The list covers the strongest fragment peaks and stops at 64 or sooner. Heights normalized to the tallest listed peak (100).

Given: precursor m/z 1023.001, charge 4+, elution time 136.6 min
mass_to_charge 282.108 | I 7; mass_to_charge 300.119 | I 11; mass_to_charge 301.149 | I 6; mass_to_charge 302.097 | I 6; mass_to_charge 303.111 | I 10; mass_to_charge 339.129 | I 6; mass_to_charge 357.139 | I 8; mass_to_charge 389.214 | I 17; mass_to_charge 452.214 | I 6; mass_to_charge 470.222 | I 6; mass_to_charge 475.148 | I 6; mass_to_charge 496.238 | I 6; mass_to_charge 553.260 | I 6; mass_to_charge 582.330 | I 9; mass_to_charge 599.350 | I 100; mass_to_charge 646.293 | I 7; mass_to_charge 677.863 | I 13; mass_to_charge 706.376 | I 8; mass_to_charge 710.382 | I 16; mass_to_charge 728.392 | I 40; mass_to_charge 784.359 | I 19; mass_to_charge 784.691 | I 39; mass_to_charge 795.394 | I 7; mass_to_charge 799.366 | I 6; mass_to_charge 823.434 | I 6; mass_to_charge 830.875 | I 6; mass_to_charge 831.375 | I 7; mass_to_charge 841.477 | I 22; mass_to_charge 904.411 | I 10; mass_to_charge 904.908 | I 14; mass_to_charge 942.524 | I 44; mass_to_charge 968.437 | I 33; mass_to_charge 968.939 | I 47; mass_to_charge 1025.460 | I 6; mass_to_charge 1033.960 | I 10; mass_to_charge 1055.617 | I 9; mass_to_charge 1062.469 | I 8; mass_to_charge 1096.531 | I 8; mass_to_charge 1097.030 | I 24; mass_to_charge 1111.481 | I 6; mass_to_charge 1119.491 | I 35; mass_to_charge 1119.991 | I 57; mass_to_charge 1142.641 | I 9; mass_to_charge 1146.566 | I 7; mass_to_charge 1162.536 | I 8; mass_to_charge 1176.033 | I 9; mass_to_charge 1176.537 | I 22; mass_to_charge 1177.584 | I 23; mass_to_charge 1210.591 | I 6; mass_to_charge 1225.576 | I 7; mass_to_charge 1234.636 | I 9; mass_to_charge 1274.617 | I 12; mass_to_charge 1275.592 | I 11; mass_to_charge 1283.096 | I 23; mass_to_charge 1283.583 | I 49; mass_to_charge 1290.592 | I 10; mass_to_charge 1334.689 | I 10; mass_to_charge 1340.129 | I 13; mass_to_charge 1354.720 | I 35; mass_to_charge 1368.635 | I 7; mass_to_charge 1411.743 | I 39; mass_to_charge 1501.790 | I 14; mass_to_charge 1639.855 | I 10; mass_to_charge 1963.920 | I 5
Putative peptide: [Acetyl]-MEDGKPVWAPHPTDGFQMGNIVDIGPDSLTIEPLNQK, probability 95%
Modifications: acetylation on the N-terminus
Calculated monoisotopic mass: 4087.9660 Da
Bonds covered: 20 of 36
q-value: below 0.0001
Observed mass: 4087.975 Da
Stretches of unproven order: M1-G4, K5-V7, W8-H11, P12-G15, D23-I24, P26-D27, P33-L34, N35-K37
Fragment assignments:
mass_to_charge 282.108 | I 7 | label int. PDS-H2O; mass_to_charge 300.119 | I 11 | label int. PDS; mass_to_charge 301.149 | I 6 | label int. DGK; mass_to_charge 302.097 | I 6 | label int. EDG; mass_to_charge 303.111 | I 10 | label int. MGN; mass_to_charge 339.129 | I 6 | label ?; mass_to_charge 357.139 | I 8 | label int. GPDS; mass_to_charge 389.214 | I 17 | label y3; mass_to_charge 452.214 | I 6 | label ?; mass_to_charge 470.222 | I 6 | label ?; mass_to_charge 475.148 | I 6 | label b4; mass_to_charge 496.238 | I 6 | label ?; mass_to_charge 553.260 | I 6 | label ?; mass_to_charge 582.330 | I 9 | label y5-NH3; mass_to_charge 599.350 | I 100 | label y5; mass_to_charge 646.293 | I 7 | label ?; mass_to_charge 677.863 | I 13 | label y12²⁺; mass_to_charge 706.376 | I 8 | label y13²⁺; mass_to_charge 710.382 | I 16 | label y6-H2O; mass_to_charge 728.392 | I 40 | label y6; mass_to_charge 784.359 | I 19 | label b21³⁺; mass_to_charge 784.691 | I 39 | label b21³⁺ 13C; mass_to_charge 795.394 | I 7 | label ?; mass_to_charge 799.366 | I 6 | label b7; mass_to_charge 823.434 | I 6 | label ?; mass_to_charge 830.875 | I 6 | label b15²⁺; mass_to_charge 831.375 | I 7 | label b15²⁺ 13C; mass_to_charge 841.477 | I 22 | label y7; mass_to_charge 904.411 | I 10 | label b16²⁺; mass_to_charge 904.908 | I 14 | label b16²⁺ 13C; mass_to_charge 942.524 | I 44 | label y8; mass_to_charge 968.437 | I 33 | label b17²⁺; mass_to_charge 968.939 | I 47 | label b17²⁺ 13C; mass_to_charge 1025.460 | I 6 | label ?; mass_to_charge 1033.960 | I 10 | label b18²⁺; mass_to_charge 1055.617 | I 9 | label y9; mass_to_charge 1062.469 | I 8 | label b19²⁺; mass_to_charge 1096.531 | I 8 | label ?; mass_to_charge 1097.030 | I 24 | label ?; mass_to_charge 1111.481 | I 6 | label ?; mass_to_charge 1119.491 | I 35 | label b20²⁺; mass_to_charge 1119.991 | I 57 | label b20²⁺ 13C; mass_to_charge 1142.641 | I 9 | label y10; mass_to_charge 1146.566 | I 7 | label ?; mass_to_charge 1162.536 | I 8 | label ?; mass_to_charge 1176.033 | I 9 | label b21²⁺; mass_to_charge 1176.537 | I 22 | label b21²⁺ 13C; mass_to_charge 1177.584 | I 23 | label ?; mass_to_charge 1210.591 | I 6 | label ?; mass_to_charge 1225.576 | I 7 | label b22²⁺; mass_to_charge 1234.636 | I 9 | label y23-H2O²⁺; mass_to_charge 1274.617 | I 12 | label ?; mass_to_charge 1275.592 | I 11 | label ?; mass_to_charge 1283.096 | I 23 | label ?; mass_to_charge 1283.583 | I 49 | label ?; mass_to_charge 1290.592 | I 10 | label b11; mass_to_charge 1334.689 | I 10 | label ?; mass_to_charge 1340.129 | I 13 | label ?; mass_to_charge 1354.720 | I 35 | label y12; mass_to_charge 1368.635 | I 7 | label ?; mass_to_charge 1411.743 | I 39 | label y13; mass_to_charge 1501.790 | I 14 | label ?; mass_to_charge 1639.855 | I 10 | label y15; mass_to_charge 1963.920 | I 5 | label ?

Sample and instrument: Species listed for the study: Homo sapiens and Mus musculus. Digested with trypsin. The instrument was Q Exactive.